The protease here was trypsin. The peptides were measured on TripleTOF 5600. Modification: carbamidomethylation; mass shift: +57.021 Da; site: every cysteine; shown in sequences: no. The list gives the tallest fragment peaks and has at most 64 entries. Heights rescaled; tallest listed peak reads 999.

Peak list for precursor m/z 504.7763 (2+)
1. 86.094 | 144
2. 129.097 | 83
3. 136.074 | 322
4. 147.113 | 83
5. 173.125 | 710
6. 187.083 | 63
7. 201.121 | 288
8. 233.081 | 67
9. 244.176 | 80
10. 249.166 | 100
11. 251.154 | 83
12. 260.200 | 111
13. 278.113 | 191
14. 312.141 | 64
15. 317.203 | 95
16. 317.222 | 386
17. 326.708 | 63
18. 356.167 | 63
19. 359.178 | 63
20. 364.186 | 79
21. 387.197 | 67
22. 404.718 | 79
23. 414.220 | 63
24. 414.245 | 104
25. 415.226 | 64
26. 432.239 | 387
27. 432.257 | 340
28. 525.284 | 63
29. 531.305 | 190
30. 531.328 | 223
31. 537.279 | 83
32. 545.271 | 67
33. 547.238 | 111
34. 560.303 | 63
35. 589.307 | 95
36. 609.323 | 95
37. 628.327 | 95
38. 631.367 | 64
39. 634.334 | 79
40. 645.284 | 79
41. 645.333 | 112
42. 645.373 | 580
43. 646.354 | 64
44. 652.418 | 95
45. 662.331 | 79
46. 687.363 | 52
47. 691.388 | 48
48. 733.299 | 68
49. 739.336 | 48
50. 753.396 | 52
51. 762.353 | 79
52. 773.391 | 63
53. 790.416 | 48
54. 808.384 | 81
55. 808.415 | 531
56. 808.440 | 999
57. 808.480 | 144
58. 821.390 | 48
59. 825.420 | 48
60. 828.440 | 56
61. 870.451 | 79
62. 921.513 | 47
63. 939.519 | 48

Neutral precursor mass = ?
Multiplying (m/z − 1.00728) by 2 gives a neutral mass of 1007.538 Da.

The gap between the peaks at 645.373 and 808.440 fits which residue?
Gap: 163.067 | Match: tyrosine (Y) | Residue mass: 163.063

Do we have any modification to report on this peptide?
No, none.

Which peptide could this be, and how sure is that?
LSYNVREK 90%

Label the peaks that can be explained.
86.09 → Imm-L/I
136.07 → Imm-Y
147.11 → y1
173.13 → a2
201.12 → b2
278.11 → internal YN
364.19 → b3
404.72 → y6++
414.25 → y3-H2O
415.23 → y3-NH3
432.26 → y3
531.33 → y4
645.37 → y5
790.42 → y6-H2O
808.44 → y6